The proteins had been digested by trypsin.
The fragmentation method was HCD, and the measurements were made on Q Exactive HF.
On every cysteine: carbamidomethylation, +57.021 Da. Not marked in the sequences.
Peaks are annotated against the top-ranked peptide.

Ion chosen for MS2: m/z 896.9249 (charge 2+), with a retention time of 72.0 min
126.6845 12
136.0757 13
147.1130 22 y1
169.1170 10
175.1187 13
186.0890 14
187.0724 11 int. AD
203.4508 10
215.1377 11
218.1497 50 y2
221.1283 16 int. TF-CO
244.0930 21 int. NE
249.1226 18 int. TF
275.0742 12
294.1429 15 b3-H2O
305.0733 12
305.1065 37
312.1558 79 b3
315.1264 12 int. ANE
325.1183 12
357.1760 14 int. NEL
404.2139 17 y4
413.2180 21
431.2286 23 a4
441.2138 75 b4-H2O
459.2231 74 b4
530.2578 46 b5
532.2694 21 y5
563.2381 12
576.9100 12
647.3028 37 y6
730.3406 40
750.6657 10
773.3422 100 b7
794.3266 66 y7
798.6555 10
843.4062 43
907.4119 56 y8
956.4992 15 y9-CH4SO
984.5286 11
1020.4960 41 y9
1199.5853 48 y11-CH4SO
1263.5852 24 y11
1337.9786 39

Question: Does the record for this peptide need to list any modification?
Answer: Yes, the peptide has cyclisation to pyroglutamate on the N-terminus and oxidation on M10.

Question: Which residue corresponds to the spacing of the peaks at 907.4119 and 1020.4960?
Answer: Observed 113.0841, residue mass 113.0841, matched to leucine or isoleucine (L/I).

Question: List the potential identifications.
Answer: [Gln->pyro-Glu]-QVTFANELIM[Oxidation]DQADAK
Certainty: 0.99

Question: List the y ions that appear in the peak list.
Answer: y1, y2, y4, y5, y6, y7, y8, y9 and y11.

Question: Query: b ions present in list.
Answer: b3, b4, b5 and b7.